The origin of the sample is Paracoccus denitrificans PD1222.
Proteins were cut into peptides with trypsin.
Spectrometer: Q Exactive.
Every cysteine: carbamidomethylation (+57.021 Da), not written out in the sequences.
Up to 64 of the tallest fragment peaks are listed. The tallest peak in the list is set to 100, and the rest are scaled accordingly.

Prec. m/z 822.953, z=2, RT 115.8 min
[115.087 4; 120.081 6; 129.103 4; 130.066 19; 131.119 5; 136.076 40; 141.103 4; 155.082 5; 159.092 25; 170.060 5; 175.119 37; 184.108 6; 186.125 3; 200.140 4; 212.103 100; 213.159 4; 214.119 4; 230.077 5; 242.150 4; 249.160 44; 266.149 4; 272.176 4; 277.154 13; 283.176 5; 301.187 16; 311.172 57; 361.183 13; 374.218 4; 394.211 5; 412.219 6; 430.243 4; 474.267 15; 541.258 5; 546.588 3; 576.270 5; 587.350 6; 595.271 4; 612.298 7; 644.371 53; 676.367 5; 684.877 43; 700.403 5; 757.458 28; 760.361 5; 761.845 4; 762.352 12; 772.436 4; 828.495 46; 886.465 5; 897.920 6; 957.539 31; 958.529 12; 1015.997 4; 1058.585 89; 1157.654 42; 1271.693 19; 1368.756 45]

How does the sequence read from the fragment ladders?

With a charge of 2+, the precursor at m/z 822.953 amounts to 1643.891 Da as a neutral molecule.

Reading the y ions from the C-terminus, with water plus a proton (19.018) as the start:
y1 175.119: +156.101 = R
y 361.183: +186.064 = a gap, perhaps W, or A + D, or E + G
y 474.267: +113.084 = L/I
y 587.350: +113.083 = L/I
y 644.371: +57.021 = G
y 757.458: +113.087 = L/I
y 828.495: +71.037 = A
y 957.539: +129.044 = E
y 1058.585: +101.046 = T
y 1157.654: +99.069 = V
y 1271.693: +114.039 = N
y 1368.756: +97.063 = P
The whole peptide (MH+) lies 276.14 above the last y ion, matching a gap, perhaps L/I + Y

These steps get as far as [gap 276.14]PNVTEALGLL[gap 186.064]R, leaving the gaps open. Leu and Ile weigh the same, so both are written L.

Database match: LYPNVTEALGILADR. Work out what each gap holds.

276.14 = LY (calculated 276.147)
186.064 = AD (calculated 186.064)
Calculated mass 1643.888 Da; observed 1643.891 Da.

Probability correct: 99%
Annotation: 136.08: Y immonium, 175.12: y1, 184.11: PN-28 internal, 186.13: NV-28 internal, 212.10: PN internal, 214.12: NV internal, 242.15: ALG internal, 249.16: a2, 277.15: b2, 311.17: PNV internal, 361.18: y3, 412.22: PNVT internal, 474.27: y4, 541.26: PNVTE internal, 587.35: y5, 612.30: PNVTEA internal, 644.37: y6, 676.37: y13-17^2, 684.88: y13^2, 757.46: y7, 828.50: y8, 957.54: y9, 1058.59: y10, 1157.65: y11, 1271.69: y12, 1368.76: y13